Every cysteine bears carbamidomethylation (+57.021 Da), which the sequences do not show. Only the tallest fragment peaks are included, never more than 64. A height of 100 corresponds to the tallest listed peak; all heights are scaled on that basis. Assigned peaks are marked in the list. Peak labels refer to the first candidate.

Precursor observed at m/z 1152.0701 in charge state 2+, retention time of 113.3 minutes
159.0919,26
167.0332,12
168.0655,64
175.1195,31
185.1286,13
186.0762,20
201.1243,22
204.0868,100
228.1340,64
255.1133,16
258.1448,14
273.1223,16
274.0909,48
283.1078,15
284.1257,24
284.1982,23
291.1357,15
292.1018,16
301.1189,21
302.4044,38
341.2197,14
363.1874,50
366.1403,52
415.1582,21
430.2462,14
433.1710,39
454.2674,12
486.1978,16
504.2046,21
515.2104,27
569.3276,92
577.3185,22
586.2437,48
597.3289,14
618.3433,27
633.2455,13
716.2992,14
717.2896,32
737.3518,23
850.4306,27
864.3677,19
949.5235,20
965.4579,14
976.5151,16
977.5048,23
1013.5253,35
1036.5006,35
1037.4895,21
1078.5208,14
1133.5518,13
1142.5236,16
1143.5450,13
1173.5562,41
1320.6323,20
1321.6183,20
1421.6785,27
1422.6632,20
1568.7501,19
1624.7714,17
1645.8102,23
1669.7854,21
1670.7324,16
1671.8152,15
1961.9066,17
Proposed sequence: none found

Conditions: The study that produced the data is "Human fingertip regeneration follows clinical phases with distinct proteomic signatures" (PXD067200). Organism of origin: Homo sapiens. Wound fluid proteins separated by gel; gel regions excised, reduced, alkylated, in-gel trypsin digested; retention time peptide standards spiked; nano-LC with trap column, 90 min gradient; Q Exactive HF data-dependent acquisition, label-free. Digestion: trypsin. MS/MS acquired on Q Exactive HF.